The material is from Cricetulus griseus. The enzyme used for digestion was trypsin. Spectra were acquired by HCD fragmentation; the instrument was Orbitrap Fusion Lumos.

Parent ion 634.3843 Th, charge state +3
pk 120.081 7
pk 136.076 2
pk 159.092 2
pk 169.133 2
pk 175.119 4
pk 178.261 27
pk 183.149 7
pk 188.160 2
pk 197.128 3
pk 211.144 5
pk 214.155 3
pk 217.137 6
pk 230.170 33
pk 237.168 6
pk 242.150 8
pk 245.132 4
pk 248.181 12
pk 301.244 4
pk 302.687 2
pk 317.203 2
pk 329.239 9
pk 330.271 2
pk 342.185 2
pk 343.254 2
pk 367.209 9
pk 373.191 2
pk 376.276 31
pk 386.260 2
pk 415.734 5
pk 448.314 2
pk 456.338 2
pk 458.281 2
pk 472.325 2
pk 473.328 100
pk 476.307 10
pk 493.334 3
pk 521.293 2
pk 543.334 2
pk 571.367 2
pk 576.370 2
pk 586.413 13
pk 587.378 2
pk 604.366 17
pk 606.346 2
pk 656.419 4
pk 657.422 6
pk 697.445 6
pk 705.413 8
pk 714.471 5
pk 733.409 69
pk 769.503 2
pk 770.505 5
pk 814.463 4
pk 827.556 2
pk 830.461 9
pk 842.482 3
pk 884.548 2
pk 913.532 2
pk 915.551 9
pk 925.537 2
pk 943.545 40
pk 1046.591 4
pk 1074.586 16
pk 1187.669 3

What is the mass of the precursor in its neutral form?
Take the m/z, subtract 1.00728, multiply what remains by 3, and you get 1900.131 Da.

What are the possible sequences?
[TMT6plex]-VFQEPLMLQLPK[TMT6plex]
Posterior probability: 99%
Alternatives: none

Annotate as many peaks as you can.
imm. F 120.08
PL-CO internal 183.15
PL internal 211.14
LQ-CO internal 214.16
LM-CO internal 217.14
cleaved tag 230.17
y2++ 237.17
LQ internal 242.15
LM internal 245.13
a1 301.24
b1 329.24
PLM internal 342.19
MLQ internal 373.19
y1 376.28
a2 448.31
y2 473.33
b2 476.31
a3 576.37
y3 586.41
b3 604.37
y4-NH3 697.45
a4 705.41
y4 714.47
b4 733.41
y5 827.56
b5 830.46
a6 915.55
b6-H2O 925.54
b6 943.55
a7 1046.59
b7 1074.59
b8 1187.67

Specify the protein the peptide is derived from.
Cathepsin L (LOC100768693, G3INC5), residues 105 to 116.

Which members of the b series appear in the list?
b1, b2, b3, b4, b5, b6, b7 and b8.

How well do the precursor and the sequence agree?
With a calculated m/z of 634.3827, the error comes to +2.6 ppm.

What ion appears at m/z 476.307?
The signal at m/z 476.307 corresponds to b2, namely the first 2 residues (VF), charge 1+.